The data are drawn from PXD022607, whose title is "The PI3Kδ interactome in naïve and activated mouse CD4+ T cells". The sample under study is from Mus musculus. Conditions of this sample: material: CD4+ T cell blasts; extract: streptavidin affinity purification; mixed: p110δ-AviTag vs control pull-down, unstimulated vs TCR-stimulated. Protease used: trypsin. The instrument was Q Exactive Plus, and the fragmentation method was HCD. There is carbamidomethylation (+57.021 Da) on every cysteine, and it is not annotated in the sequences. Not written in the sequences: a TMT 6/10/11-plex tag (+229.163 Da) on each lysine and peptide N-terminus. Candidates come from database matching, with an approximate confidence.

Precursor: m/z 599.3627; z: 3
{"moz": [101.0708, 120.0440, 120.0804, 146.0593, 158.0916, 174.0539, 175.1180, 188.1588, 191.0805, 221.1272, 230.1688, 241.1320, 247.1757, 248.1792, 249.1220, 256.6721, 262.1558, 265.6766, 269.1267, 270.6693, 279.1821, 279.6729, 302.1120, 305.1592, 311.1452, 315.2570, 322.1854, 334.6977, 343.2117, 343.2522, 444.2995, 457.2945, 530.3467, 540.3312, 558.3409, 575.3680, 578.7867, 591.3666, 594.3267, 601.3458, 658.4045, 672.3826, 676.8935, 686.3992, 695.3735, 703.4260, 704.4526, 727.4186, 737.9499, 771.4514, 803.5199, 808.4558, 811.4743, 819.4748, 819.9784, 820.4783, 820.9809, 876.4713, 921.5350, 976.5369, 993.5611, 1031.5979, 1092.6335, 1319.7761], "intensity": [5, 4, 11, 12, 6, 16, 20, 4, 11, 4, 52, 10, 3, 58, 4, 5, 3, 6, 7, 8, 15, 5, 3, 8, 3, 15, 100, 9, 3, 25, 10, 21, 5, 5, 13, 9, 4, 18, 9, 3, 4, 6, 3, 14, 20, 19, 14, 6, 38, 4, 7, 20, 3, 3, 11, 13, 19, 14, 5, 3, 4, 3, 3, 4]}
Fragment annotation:
ion	m/z
y_1	175.12
y_2	322.19
y_6	993.56
y_7	1092.63
y_9 2+	676.89
y_10 2+	727.42
b_1	343.25
b_2	444.30
b_3	591.37
b_4	704.45
b_5	803.52
b_9 2+	737.95
y_1-NH3	158.09
y_2-NH3	305.16
y_6-NH3	976.54
a_1	315.26
internal-QKD	601.35
internal-AQKD	672.38
imm. Q	101.07
imm. F	120.08
whole tag	230.17
Ranking:
  LTFLVAQKDFR (secure, 99%)
Modified residues: only the fixed ones | Monoisotopic mass: 1795.0762 Da | Precursor error: -5.5 ppm | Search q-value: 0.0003 | Residues whose order the peaks leave open: A6-D9